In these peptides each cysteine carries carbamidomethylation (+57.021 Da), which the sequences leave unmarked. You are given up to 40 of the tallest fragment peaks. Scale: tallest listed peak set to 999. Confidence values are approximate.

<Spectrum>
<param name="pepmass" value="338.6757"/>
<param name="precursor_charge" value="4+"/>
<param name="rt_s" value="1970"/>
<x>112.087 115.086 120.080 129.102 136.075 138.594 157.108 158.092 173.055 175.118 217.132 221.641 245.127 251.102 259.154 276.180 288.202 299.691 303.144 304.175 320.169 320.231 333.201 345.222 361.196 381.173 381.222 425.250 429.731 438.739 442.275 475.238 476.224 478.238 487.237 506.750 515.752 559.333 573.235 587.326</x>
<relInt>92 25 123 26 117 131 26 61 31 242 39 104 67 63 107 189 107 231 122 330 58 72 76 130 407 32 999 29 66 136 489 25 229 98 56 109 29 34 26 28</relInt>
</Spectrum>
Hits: {"RFGDDYRPGLR": "99%"}
Chemical formula: C59H90N20O17; Monoisotopic mass: 1350.6793 Da; Bonds covered: 9 of 10; Species: Homo sapiens
Assignments:
| m/z | ion |
|---|---|
| 175.12 | y1 |
| 288.20 | y2 |
| 345.22 | y3 |
| 442.28 | y4 |
| 221.64 | y4++ |
| 299.69 | y5++ |
| 381.22 | y6++ |
| 438.74 | y7++ |
| 304.18 | b2 |
| 361.20 | b3 |
| 476.22 | b4 |
| 157.11 | y1-H2O |
| 158.09 | y1-NH3 |
| 425.25 | y4-NH3 |
| 429.73 | y7-H2O++ |
| 515.75 | y9-H2O++ |
| 573.24 | b5-H2O |
| 276.18 | a2 |
| 333.20 | a3 |
| 173.06 | int. GD |
| 320.17 | int. YR |
| 112.09 | imm R-NH3 |
| 120.08 | imm F |
| 136.08 | imm Y |

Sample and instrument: The origin of the sample is Homo sapiens. Method used for fragmentation: HCD.